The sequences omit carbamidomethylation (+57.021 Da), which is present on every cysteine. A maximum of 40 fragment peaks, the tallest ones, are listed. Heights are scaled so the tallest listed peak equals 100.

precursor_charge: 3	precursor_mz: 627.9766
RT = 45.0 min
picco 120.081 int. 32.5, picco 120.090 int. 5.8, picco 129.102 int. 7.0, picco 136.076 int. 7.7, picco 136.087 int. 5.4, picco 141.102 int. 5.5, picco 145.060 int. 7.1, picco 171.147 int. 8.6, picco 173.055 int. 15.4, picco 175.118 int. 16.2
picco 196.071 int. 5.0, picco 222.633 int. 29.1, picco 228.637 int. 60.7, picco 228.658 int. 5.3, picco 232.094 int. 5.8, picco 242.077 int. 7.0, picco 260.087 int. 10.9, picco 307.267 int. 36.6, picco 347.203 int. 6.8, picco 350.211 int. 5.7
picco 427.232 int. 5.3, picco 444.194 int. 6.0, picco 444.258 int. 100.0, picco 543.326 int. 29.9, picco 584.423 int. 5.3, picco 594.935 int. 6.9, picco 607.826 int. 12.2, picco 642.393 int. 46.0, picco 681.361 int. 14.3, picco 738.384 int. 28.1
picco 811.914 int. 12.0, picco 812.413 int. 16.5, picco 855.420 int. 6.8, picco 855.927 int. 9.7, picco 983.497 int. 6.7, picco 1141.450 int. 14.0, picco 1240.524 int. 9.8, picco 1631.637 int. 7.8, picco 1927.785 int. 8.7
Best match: DGSFNFDRDSVVVPATR
Estimated confidence: 99%
Modifications: none
Chemical formula: C81H124N24O28
Matched intensity: 66%
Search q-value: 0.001
Observed mass: 1880.908 Da
Fragment annotation: imm(F) at 120.081, a2 at 145.060, b2 at 173.055, y1 at 175.118, y4++ at 222.633, a3 at 232.094, b3-H2O at 242.077, b3 at 260.087, y3 at 347.203, y4-NH3 at 427.232, y4 at 444.258, y5 at 543.326, y11++ at 607.826, y6 at 642.393, y12++ at 681.361, y13++ at 738.384, y14++ at 811.914, y14++ 13C at 812.413, b10 at 1141.450, b11 at 1240.524

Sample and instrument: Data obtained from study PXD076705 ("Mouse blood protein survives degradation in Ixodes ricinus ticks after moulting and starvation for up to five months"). Sampled organism(s): Ixodes ricinus. The peptides come from proteins digested with trypsin. Fragmentation was carried out by HCD, with Q Exactive HF as the instrument.